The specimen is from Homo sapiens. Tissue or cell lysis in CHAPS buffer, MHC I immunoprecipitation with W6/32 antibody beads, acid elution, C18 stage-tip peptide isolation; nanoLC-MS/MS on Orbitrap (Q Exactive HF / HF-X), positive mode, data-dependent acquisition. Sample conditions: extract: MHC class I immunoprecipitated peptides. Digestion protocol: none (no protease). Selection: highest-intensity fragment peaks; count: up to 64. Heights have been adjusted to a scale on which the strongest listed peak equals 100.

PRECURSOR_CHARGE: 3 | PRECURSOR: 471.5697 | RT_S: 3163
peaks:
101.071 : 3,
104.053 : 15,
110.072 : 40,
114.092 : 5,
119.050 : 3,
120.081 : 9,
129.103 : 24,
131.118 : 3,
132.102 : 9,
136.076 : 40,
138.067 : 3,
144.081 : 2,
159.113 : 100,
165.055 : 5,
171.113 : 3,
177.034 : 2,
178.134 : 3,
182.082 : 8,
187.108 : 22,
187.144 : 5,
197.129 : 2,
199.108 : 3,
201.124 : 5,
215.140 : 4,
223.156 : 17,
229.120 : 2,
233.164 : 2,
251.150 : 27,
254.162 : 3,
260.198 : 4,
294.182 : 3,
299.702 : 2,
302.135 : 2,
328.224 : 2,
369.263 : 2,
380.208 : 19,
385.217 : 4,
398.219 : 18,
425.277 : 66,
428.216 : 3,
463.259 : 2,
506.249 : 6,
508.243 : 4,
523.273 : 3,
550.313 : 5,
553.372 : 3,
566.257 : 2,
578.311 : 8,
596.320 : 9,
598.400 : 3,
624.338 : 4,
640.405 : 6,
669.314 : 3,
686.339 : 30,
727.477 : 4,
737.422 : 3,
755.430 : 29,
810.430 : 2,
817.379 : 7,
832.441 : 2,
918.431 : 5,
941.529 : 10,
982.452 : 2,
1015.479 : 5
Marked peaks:
ion	m/z
y1 +Y	182.082
y5	686.339
y6 +M	817.379
y7 +T	918.431
y8 +P	1015.479
y8++	508.243
b2 +HL	251.150
b3 +F	398.219
b5 +PT	596.320
y5-NH3	669.314
b3-H2O	380.208
b5-H2O	578.311
a2	223.156
internal PT-CO	171.113
internal PT	199.108
internal PR	254.162
imm. M	104.053
imm. H	110.072
imm. F	120.081
imm. Y	136.076
Plausible peptides:
#1 HLFPTMPRHNY [high]
Monoisotopic mass: 1411.6819 Da
Precursor error: +3.8 ppm
Matched intensity: 42%
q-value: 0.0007